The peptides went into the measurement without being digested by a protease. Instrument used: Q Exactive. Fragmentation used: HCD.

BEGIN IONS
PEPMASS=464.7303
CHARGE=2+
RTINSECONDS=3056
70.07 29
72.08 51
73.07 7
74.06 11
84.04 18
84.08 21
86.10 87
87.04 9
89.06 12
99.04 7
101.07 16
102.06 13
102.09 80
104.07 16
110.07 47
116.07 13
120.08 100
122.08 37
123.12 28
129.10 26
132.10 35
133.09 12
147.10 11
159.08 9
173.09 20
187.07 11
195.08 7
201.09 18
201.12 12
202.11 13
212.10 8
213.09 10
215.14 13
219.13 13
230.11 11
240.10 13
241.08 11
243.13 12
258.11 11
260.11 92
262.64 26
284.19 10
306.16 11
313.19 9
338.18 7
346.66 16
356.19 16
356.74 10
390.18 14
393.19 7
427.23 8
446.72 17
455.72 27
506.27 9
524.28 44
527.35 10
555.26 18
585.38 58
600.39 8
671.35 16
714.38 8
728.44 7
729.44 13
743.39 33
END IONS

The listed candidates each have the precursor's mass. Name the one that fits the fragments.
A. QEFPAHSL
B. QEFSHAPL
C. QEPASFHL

Chosen: A (QEFPAHSL). Matching the b and y ions to the spectrum gives 8 for A, 5 for B and 3 for C.

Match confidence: 99%
Peak assignments: 132.10 -> y1+ | 219.13 -> y2+ | 356.19 -> y3+ | 427.23 -> y4+ | 524.28 -> y5+ | 262.64 -> y5++ | 671.35 -> y6+ | 258.11 -> b2+ | 201.12 -> y2-H2O+ | 338.18 -> y3-H2O+ | 506.27 -> y5-H2O+ | 240.10 -> b2-H2O+ | 241.08 -> b2-NH3+ | 555.26 -> b5-H2O+ | 346.66 -> b6-H2O++ | 390.18 -> b7-H2O++ | 101.07 -> a1+ | 230.11 -> a2+ | 455.72 -> parent-H2O++ | 306.16 -> int PAH | 393.19 -> int PAHS | 70.07 -> imm(P) | 84.04 -> imm(E-H2O) | 86.10 -> imm(L/I) | 102.06 -> imm(E) | 110.07 -> imm(H) | 120.08 -> imm(F)